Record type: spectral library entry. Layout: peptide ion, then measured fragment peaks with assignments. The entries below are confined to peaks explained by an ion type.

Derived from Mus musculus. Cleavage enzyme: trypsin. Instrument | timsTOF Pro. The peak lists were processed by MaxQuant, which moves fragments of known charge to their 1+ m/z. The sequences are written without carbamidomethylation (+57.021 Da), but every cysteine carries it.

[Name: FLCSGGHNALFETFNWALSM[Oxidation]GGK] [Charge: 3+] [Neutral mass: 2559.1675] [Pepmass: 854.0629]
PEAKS
495.221 [221] "y5"
529.248 [105] "b10++"
608.305 [256] "y6"
679.345 [999] "y7"
717.822 [226] "b13++"
848.065 [109] "parent-H2O+++"
865.420 [390] "y8"
941.420 [144] "b16++"
944.402 [101] "b9"
945.412 [106] "b9 isotope"
979.463 [175] "y9"
1070.503 [149] "y20++"
1126.526 [186] "y10"
1227.580 [164] "y11"
1305.596 [110] "a12"
1333.596 [324] "b12"
1338.611 [125] "y12-H2O"
1416.630 [567] "b13-H2O"
1695.765 [552] "b15"
1952.869 [160] "b17"
2300.001 [191] "b20"
Match probability: 99%

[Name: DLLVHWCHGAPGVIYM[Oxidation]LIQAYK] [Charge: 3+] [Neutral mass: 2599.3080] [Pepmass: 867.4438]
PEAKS
622.357 [12] "y5"
735.442 [11] "y6"
1045.533 [30] "y8"
1118.518 [12] "b9"
1189.554 [90] "b10"
1286.613 [10] "b11"
1343.637 [22] "b12"
1411.762 [80] "y12"
1442.699 [58] "b13"
1555.785 [41] "b14"
2022.992 [13] "y17"
2160.057 [28] "y18"
2259.123 [18] "y19"
2291.164 [12] "b20"
2600.313 [999] "parent"
Match probability: 99%